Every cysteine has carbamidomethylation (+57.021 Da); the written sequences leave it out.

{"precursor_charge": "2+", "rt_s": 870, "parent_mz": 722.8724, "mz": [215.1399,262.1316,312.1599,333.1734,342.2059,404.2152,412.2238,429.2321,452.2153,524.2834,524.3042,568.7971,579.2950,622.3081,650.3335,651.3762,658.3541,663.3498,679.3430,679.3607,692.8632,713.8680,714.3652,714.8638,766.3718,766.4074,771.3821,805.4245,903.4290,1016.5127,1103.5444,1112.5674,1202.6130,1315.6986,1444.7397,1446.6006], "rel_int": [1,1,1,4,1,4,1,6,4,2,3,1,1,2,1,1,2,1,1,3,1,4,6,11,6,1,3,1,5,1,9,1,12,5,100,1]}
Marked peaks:
y3	333.1734
y4	404.2152
y6	622.3081
y7	679.3430
y8	766.3718
y9	903.4290
y9++	452.2153
y10	1016.5127
y11	1103.5444
y12	1202.6130
y13	1315.6986
y13++	658.3541
b3	342.2059
b4	429.2321
b7	766.4074
b8++	412.2238
b11	1112.5674
b5-H2O	524.3042
b8-H2O	805.4245
a2	215.1399
precursor-H2O++	713.8680
precursor-NH3++	714.3652
precursor	1444.7397
Candidates:
1. EIVSLHSGFAAADK (99%)
Formula: C64H101N17O21; Calculated monoisotopic mass: 1443.7358 Da; Share of listed intensity explained: 86%; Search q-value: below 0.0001; Source protein: Beta-lactamase (Amuc_0106, B2ULQ7); Position in protein: 33-46; Protein's organism: Akkermansia muciniphila; Neutral mass: 1443.730 Da

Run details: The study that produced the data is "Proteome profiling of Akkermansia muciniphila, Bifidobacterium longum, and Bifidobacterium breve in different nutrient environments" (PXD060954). Sample organism: Akkermansia muciniphila ATCC BAA-835. Recorded for this sample: strain: ATCC BAA-835; treatment: monoculture; medium: BHI base medium; material: cell pellet; time: 24 h. Digestion of the proteins employed trypsin. Source instrument: timsTOF Pro.